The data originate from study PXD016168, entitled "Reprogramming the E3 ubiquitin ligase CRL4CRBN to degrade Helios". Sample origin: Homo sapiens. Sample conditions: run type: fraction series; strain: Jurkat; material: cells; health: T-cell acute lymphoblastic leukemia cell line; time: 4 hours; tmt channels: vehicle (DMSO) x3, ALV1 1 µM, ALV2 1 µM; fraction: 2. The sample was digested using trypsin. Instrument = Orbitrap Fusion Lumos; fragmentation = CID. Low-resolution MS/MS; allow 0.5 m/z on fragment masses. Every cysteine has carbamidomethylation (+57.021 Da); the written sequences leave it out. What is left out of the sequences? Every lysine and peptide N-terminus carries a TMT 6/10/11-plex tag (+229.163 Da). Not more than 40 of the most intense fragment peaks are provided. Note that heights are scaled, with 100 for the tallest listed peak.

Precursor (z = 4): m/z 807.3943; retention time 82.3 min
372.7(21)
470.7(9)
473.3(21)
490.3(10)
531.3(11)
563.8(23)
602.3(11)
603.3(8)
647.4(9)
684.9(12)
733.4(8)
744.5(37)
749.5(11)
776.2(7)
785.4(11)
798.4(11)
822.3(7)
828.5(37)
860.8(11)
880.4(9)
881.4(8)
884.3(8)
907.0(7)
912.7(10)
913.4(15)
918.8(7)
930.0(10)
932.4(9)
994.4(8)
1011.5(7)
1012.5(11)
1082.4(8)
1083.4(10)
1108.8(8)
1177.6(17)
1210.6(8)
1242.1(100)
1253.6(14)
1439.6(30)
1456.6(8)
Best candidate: TAHNSEAADLEESFNEHELEPSSPK
Match probability: 0.90
PTMs: only the fixed ones
Error: +0.4 ppm
Share of listed intensity explained: 67%
Bonds covered: 10 of 24
Peaks accounted for: 372.7 = y5++, 470.7 = b7++, 473.3 = y2, 563.8 = b9++, 647.4 = y4, 684.9 = b11++, 733.4 = y17-H2O+++, 744.5 = y5, 749.5 = b12++, 785.4 = b19+++, 822.3 = y12++, 828.5 = b20+++, 860.8 = b21+++, 918.8 = b23+++, 930.0 = y14++, 1011.5 = b8, 1108.8 = y17++, 1177.6 = b19++, 1242.1 = b20++, 1439.6 = y24-H2O++